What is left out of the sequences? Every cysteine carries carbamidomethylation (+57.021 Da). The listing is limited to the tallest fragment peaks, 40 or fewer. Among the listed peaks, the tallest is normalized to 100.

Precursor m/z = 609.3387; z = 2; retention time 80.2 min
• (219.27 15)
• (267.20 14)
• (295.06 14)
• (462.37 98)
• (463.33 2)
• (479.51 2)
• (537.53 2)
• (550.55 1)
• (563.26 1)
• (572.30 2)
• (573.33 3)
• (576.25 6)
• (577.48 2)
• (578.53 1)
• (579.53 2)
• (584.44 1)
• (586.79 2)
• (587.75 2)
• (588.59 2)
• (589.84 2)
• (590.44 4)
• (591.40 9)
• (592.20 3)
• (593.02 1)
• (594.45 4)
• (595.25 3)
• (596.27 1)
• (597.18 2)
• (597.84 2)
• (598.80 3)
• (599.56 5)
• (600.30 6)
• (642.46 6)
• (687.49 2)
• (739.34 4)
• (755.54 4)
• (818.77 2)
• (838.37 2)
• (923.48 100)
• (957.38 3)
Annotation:
  923.48 y8
  462.37 y8^2
  267.20 y2
  295.06 b2
  576.25 b5
  642.46 y5
  600.30 p-18^2
  739.34 b6
  755.54 y6
  838.37 b7
Top hit: YMPAIYVLNK(+6.02) - very high
PTMs: a heavy SILAC label on K10
Calculated mass: 1216.6621 Da
Precursor mass error: +0.6 ppm
Bond coverage: 6 of 9
Protein match: Ribosome-interacting GTPase 1 (RBG1, P39729)
Organism: Saccharomyces cerevisiae
Order not fixed by the main ion series: Y1-M2, P3-A4, N9-K10

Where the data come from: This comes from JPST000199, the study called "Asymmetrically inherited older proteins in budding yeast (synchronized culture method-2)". The sample is from Saccharomyces cerevisiae. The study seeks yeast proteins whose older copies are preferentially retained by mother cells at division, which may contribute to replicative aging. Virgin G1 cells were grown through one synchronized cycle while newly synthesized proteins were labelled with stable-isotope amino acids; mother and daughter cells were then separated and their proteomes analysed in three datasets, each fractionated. Sample details: run type: fraction series; material: mother cells; time: one synchronized cell cycle from virgin G1 cells; fraction: 21. Proteins were digested with trypsin. Instrument of acquisition: LTQ Orbitrap. MS2 resolution: low (0.5 m/z tolerance).